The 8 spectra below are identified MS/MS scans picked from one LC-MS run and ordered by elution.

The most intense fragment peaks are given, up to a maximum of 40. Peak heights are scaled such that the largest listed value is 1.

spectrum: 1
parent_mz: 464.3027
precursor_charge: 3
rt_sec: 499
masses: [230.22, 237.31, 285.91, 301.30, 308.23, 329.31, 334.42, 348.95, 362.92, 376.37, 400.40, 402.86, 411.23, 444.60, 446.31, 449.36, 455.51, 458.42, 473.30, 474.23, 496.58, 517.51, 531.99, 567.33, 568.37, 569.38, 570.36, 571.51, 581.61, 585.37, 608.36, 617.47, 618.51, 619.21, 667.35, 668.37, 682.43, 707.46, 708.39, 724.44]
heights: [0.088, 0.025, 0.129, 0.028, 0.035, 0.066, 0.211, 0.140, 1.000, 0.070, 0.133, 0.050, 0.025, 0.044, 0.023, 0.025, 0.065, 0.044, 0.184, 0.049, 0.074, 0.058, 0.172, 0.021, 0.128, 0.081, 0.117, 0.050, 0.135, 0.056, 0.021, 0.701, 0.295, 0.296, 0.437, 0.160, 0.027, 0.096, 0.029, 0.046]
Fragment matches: y1 = 376.37 | y2 = 473.30 | y3 = 570.36 | y3^2+ = 285.91 | y4 = 667.35 | y4^2+ = 334.42 | y7^2+ = 496.58 | y8^2+ = 531.99 | b1 = 329.31 | b2 = 400.40 | b4 = 568.37 | b5 = 724.44 | b5^2+ = 362.92 | b6^2+ = 411.23 | a1 = 301.30 | y2 isotope = 474.23 | y3 isotope = 571.51 | y4 isotope = 668.37
Candidates:
1) (tmt)-VAPARPPPK(tmt) [0.99]
Backbone bonds with an ion: 7 of 8 | Taxon: Homo sapiens

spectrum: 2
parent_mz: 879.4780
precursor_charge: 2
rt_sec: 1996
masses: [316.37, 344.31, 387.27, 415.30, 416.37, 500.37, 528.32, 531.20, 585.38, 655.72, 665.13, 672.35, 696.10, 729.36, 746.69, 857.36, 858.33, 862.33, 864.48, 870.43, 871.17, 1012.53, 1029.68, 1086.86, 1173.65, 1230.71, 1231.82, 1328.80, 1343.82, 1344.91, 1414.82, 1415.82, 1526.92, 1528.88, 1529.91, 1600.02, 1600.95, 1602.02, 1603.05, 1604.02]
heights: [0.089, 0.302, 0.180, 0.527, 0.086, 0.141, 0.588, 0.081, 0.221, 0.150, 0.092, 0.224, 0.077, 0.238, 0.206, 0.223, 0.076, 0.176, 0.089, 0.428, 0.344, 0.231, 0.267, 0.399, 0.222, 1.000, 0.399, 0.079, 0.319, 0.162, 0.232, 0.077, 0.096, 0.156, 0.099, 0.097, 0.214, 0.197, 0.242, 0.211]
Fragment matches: y5 = 531.20 | y7 = 746.69 | y9 = 1029.68 | y10 = 1086.86 | y11 = 1173.65 | y12 = 1230.71 | y13 = 1343.82 | y14 = 1414.82 | b1 = 344.31 | b2 = 415.30 | b3 = 528.32 | b4 = 585.38 | b5 = 672.35 | b6 = 729.36 | b8 = 1012.53 | b11 = 1328.80 | b13 = 1526.92 | a1 = 316.37 | a2 = 387.27 | a3 = 500.37 | precursor-H2O^2+ = 870.43 | b2 isotope = 416.37 | y12 isotope = 1231.82 | y13 isotope = 1344.91 | y14 isotope = 1415.82
Candidates:
1) (tmt)-NAIGSGPWSQTVVGR [0.99]
Backbone bonds with an ion: 10 of 14 | Taxon: Homo sapiens | Cleavage: one end was not made by the enzyme

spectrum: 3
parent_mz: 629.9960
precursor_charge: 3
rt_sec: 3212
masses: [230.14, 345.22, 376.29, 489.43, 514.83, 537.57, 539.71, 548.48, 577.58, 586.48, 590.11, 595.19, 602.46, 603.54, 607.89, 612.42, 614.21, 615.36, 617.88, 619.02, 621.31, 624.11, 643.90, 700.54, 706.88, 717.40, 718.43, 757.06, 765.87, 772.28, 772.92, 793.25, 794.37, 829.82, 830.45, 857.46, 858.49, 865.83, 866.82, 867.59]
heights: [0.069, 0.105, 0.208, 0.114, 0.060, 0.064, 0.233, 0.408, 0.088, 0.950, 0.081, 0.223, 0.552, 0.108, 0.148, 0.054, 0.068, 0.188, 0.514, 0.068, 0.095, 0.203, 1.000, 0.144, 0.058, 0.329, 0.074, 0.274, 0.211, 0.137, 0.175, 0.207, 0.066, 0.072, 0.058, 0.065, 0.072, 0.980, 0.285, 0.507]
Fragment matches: y1 = 376.29 | y2 = 489.43 | y3 = 602.46 | y4 = 717.40 | y7^2+ = 537.57 | y10^2+ = 706.88 | y11^2+ = 772.28 | b1 = 345.22 | b8^2+ = 586.48 | b9^2+ = 643.90 | b11^2+ = 757.06 | b10^2+ or y4-NH3 = 700.54 | precursor-H2O^3+ = 624.11 | y3 isotope = 603.54 | y4 isotope = 718.43
Candidates:
1) (tmt)-DMTSEQLDDILK(tmt) with a sodium ion in place of a proton (+21.982 Da); the site is not settled [0.90]
Taxon: Homo sapiens

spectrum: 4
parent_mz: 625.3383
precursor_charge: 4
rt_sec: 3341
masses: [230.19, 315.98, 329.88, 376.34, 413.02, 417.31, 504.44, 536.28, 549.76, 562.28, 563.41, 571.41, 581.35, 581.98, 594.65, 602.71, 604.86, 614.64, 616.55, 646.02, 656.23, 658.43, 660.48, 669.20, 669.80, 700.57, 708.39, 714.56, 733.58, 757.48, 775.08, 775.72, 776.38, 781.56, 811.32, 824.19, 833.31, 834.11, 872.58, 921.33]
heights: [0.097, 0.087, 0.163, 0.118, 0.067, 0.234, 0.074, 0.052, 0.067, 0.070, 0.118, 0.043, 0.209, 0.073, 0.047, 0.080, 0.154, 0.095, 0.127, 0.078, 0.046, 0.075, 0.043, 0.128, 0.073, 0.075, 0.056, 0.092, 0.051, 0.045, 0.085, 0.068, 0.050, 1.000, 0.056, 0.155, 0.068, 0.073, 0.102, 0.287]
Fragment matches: y1 = 376.34 | y2 = 504.44 | y4 = 811.32 | y7^2+ = 604.86 | y8^2+ = 669.20 | y11^2+ = 824.19 | y12^2+ = 872.58 | y13^2+ = 921.33 | b2 = 658.43 | b2^2+ = 329.88 | b7^2+ = 581.35 | b8^2+ = 646.02 | y8-H2O^2+ = 660.48
Candidates:
1) (tmt)-AK(tmt)PPPPDEFLDC(cam)FQK(tmt) with a sodium ion in place of a proton (+21.982 Da) (unlocalised) [0.90]
Taxon: Homo sapiens

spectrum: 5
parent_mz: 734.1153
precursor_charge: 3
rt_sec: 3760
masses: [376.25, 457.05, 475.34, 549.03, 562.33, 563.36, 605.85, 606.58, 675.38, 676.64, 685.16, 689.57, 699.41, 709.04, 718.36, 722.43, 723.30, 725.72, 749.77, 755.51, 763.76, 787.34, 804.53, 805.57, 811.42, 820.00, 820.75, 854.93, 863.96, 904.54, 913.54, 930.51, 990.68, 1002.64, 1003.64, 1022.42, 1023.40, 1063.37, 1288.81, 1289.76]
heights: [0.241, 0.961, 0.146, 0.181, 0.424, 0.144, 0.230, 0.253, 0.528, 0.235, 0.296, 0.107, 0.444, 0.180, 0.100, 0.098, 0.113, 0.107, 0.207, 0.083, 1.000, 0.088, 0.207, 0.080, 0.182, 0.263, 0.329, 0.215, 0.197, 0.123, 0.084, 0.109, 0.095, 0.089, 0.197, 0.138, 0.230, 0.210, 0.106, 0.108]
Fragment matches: y1 = 376.25 | y2 = 475.34 | y3 = 562.33 | y4 = 675.38 | y5 = 804.53 | y6 = 990.68 | y9 = 1288.81 | b4^2+ = 457.05 | b6^2+ = 549.03 | b7^2+ = 605.85 | b8^2+ = 699.41 | b9^2+ = 763.76 | b10^2+ = 820.00 | b11^2+ = 863.96 | b10-NH3^2+ or b10-H2O^2+ = 811.42 | b11-NH3^2+ or b11-H2O^2+ = 854.93 | y3 isotope = 563.36 | y5 isotope = 805.57
Candidates:
1) (tmt)-IK(tmt)PDIANWELSVK(tmt) [0.99]
Backbone bonds with an ion: 8 of 12 | Taxon: Homo sapiens | Cleavage: one end was not made by the enzyme

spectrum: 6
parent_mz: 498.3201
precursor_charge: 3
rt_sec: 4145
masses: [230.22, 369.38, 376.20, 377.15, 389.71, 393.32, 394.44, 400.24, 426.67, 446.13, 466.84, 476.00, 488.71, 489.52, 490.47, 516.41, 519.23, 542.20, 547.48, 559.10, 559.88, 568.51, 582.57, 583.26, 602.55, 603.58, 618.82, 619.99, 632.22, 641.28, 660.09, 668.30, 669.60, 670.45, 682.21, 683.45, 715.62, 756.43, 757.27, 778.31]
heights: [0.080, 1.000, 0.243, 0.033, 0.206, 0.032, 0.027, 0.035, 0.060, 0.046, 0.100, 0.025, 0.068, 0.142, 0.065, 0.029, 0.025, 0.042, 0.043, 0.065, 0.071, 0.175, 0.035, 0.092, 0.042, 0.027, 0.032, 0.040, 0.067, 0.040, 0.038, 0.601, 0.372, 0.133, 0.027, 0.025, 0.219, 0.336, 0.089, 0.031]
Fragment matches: y1 = 376.20 | y2 = 489.52 | y3 = 602.55 | y4 = 715.62 | y8^2+ = 547.48 | y9^2+ = 583.26 | b2 = 400.24 | b5 = 641.28 | b6 = 778.31 | b6^2+ = 389.71 | y1 isotope = 377.15
Candidates:
1) (tmt)-VAAAVDLIIK(tmt) plus a sodium ion in place of a proton (+21.982 Da), site not determined [0.90]
Taxon: Homo sapiens

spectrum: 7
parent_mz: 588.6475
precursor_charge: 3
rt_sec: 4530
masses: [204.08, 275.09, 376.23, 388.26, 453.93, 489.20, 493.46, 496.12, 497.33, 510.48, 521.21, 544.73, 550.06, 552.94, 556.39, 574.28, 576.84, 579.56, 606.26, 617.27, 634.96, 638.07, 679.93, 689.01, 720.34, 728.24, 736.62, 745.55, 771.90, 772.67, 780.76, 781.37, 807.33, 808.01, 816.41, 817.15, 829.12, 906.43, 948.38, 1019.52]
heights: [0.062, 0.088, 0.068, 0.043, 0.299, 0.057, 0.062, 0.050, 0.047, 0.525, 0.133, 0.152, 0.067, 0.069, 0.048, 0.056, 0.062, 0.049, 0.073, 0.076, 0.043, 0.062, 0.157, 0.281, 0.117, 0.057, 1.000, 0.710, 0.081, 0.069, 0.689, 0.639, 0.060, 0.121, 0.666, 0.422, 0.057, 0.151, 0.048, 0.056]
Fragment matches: y2 = 204.08 | y3 = 275.09 | y4 = 388.26 | y6 = 617.27 | b3 = 606.26 | b4 = 720.34 | b5 = 906.43 | b5^2+ = 453.93 | b6 = 1019.52 | b6^2+ = 510.48 | b7^2+ = 574.28 | b9^2+ = 689.01 | b10^2+ = 745.55 | b11^2+ = 780.76 | b12^2+ = 816.41 | b9-H2O^2+ = 679.93 | b10-H2O^2+ = 736.62 | b11-H2O^2+ = 771.90
Candidates:
1) (tmt)-NYVNWIQQTIAAN [0.90]
Backbone bonds with an ion: 9 of 12 | Taxon: Sus scrofa | Cleavage: one end was not made by the enzyme

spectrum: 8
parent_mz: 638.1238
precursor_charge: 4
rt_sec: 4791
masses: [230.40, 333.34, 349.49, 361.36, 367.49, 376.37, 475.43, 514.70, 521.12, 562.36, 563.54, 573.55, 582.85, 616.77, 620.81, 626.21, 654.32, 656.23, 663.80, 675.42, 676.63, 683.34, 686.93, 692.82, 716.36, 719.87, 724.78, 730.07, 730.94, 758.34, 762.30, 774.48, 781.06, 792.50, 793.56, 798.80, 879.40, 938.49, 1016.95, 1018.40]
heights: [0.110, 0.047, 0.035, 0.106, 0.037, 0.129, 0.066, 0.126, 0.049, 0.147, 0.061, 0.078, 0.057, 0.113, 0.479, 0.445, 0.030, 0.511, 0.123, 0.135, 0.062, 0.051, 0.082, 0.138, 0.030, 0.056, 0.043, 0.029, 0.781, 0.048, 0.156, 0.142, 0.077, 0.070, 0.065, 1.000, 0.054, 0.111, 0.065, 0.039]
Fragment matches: y1 = 376.37 | y2 = 475.43 | y3 = 562.36 | y4 = 675.42 | y9^2+ = 656.23 | y11^2+ = 762.30 | b1 = 361.36 | b5^2+ = 514.70 | b7^2+ = 620.81 | b12^2+ = 938.49 | a1 = 333.34 | y3 isotope = 563.54
Candidates:
1) (tmt)-MPVIK(tmt)PDIANWELSVK(tmt) with a sodium ion in place of a proton (+21.982 Da); the site is not settled [0.90]
Taxon: Homo sapiens

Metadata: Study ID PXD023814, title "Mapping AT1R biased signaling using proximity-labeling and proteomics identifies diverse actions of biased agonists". Organism: Homo sapiens. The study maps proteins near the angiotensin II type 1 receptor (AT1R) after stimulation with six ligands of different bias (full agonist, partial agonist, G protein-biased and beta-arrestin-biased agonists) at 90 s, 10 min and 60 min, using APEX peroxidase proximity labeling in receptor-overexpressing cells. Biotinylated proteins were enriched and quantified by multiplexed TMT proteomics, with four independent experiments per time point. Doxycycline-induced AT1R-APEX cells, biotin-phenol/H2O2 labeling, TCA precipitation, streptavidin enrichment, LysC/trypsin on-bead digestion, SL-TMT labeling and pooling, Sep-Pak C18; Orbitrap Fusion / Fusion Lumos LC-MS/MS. Experimental condition: material: cells (streptavidin-enriched proximity-labeled proteins); genotype: doxycycline-inducible AT1R-APEX overexpression; extract: biotin-streptavidin enrichment; method: TMT multiplexed labeling, Orbitrap. Proteolysis was carried out with trypsin. The method of fragmentation was CID. MS2 resolution: low (0.5 m/z tolerance).